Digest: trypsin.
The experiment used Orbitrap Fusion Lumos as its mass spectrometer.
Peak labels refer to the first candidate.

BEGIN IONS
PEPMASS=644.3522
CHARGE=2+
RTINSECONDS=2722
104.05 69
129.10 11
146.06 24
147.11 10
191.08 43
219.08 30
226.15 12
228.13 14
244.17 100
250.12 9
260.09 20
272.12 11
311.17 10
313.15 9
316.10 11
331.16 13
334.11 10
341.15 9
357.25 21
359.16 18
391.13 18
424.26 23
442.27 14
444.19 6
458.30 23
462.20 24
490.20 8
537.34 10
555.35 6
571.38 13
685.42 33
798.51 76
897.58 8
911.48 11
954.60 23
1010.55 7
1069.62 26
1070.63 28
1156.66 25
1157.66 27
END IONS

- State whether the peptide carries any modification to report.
  No reportable modification.

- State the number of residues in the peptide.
  Its length is 12 residues.

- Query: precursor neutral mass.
  The calculation (m/z − 1.00728) × 2 returns 1286.690 Da.

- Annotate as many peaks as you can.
  147.11 → y_1 +K
244.17 → y_2 +P
357.25 → y_3 +L
458.30 → y_4 +T
571.38 → y_5 +I
685.42 → y_6 +N
798.51 → y_7 +L
897.58 → y_8 +V
954.60 → y_9 +G
1069.62 → y_10 +D
1156.66 → y_11 +S
219.08 → b_2 +MS
334.11 → b_3 +D
391.13 → b_4 +G
490.20 → b_5 +V
129.10 → y_1-H2O
226.15 → y_2-H2O
316.10 → b_3-H2O
191.08 → a_2
462.20 → a_5
228.13 → int LN
260.09 → int SDG
272.12 → int DGV
359.16 → int SDGV
442.27 → int LNIT
104.05 → imm. M
1070.63 → y_10 13C
1157.66 → y_11 13C

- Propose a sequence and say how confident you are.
  1. MSDGVLNITLPK [99%]

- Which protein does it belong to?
  Heat-shock protein (CLI71_03480, A0A2A6EHB5), residues 110 to 121; it is shared, with other genes numbering 3.

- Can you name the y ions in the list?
  y1, y2, y3, y4, y5, y6, y7, y8, y9, y10 and y11.

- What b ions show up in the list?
  b2, b3, b4 and b5.

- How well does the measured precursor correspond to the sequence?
  Expected m/z 644.3525; deviation -0.4 ppm.